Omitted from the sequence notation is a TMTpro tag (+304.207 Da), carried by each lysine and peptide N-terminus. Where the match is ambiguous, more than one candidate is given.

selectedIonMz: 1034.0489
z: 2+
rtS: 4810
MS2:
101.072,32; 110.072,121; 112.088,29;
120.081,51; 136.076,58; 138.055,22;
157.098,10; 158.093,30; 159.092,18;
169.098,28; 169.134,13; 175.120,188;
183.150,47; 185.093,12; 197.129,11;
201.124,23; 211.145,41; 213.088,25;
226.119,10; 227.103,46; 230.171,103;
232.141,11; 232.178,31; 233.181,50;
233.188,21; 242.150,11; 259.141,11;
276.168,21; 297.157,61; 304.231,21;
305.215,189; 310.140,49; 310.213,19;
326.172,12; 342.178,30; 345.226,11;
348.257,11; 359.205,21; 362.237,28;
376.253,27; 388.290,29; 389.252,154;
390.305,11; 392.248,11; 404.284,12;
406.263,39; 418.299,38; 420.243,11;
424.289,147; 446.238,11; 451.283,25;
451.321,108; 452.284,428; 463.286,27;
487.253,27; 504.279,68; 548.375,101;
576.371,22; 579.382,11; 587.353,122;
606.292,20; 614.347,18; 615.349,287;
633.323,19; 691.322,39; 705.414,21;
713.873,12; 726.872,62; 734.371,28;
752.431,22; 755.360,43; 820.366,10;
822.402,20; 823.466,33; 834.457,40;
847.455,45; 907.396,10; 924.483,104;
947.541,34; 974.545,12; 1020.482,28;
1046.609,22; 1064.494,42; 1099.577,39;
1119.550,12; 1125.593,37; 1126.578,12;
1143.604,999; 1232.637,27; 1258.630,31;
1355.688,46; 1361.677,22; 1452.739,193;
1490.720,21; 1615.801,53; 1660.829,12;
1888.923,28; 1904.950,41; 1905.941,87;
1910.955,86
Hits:
1. FYPPDPAQLTEDITR, high
Modified residues: only the fixed ones
Neutral mass: 2066.083 Da
Order not shown by the fragments: P6-Q8
Fragment matches:
m/z 101.072: imm(Q)
m/z 112.088: imm(R-NH3)
m/z 120.081: imm(F)
m/z 136.076: imm(Y)
m/z 158.093: y1-NH3
m/z 169.098: internal PA
m/z 175.120: y1
m/z 185.093: internal PD-CO
m/z 213.088: internal PD
m/z 242.150: internal QL
m/z 259.141: y2-NH3
m/z 276.168: y2
m/z 297.157: internal PAQ
m/z 305.215: tag ion
m/z 310.140: internal PPD
m/z 389.252: y3
m/z 424.289: a1
m/z 452.284: b1
m/z 487.253: y4-NH3
m/z 504.279: y4
m/z 587.353: a2
m/z 606.292: internal PPDPAQ
m/z 615.349: b2
m/z 633.323: y5
m/z 726.872: y13(2+)
m/z 734.371: y6
m/z 847.455: y7
m/z 924.483: b5
m/z 1125.593: y10-H2O
m/z 1126.578: y10-NH3
m/z 1143.604: y10
m/z 1258.630: y11
m/z 1355.688: y12
m/z 1452.739: y13
m/z 1615.801: y14
m/z 1660.829: b12-H2O
Probably co-isolated: TGLEELVLSEMNSPSR (2+), giving y3 359.205, y4 446.238, b2 463.286, b3 576.371, y6 691.322, b4 705.414, y7 820.366, b5 834.457, y8 907.396, b6 947.541, y9 1020.482, b7 1046.609, y10 1119.550, y11 1232.637, y12 1361.677, y13 1490.720

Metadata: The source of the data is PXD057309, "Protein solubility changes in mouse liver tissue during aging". Sample species: Mus musculus. Experimental condition: run type: fraction series; material: liver; fraction: 40. Proteolytic enzyme: trypsin. Mass spectrometer: Orbitrap Exploris 480. Fragmentation method: HCD.